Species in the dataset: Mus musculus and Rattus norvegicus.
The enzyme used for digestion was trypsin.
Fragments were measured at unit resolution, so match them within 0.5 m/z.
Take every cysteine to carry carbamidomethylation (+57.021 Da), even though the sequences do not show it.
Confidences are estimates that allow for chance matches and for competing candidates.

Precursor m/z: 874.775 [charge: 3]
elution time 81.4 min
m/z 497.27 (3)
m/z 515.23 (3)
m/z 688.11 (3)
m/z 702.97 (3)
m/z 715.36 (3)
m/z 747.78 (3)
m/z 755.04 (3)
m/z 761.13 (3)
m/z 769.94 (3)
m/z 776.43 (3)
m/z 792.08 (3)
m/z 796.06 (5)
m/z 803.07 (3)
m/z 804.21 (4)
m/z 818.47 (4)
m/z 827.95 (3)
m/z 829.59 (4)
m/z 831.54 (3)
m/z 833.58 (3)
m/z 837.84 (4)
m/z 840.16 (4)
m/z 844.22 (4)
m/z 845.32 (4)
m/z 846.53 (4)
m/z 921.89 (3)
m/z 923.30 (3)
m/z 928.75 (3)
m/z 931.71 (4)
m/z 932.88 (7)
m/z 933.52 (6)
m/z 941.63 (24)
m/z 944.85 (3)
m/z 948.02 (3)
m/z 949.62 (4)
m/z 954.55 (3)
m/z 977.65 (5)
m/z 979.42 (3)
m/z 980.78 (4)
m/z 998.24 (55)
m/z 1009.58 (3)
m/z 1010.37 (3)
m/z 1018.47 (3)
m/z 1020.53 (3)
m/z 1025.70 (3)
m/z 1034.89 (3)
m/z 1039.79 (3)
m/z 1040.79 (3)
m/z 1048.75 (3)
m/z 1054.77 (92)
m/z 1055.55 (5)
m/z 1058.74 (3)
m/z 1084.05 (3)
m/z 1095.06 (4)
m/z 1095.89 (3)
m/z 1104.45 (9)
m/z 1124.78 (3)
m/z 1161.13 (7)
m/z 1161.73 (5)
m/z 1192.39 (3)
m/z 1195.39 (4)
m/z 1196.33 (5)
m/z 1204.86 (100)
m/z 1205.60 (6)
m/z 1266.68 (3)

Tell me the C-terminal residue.
That is lysine (K).

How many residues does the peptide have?
23 residues long.

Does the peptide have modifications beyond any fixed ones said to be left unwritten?
No, none.

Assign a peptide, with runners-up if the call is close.
TISNVLLQYADIVSKDFASYCSK
Certainty: 99%

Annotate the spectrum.
715.36: y6
941.63: y16 2+
998.24: y17 2+
1054.77: y18 2+
1104.45: y19 2+
1204.86: y21 2+
515.23: b5

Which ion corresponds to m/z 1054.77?
You are looking at y18 2+ at m/z 1054.77, which corresponds to the last 18 residues (LLQYADIVSKDFASYCSK), charge 2+.

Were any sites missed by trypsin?
1: after K15.

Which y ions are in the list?
y6, y16, y17, y18, y19 and y21.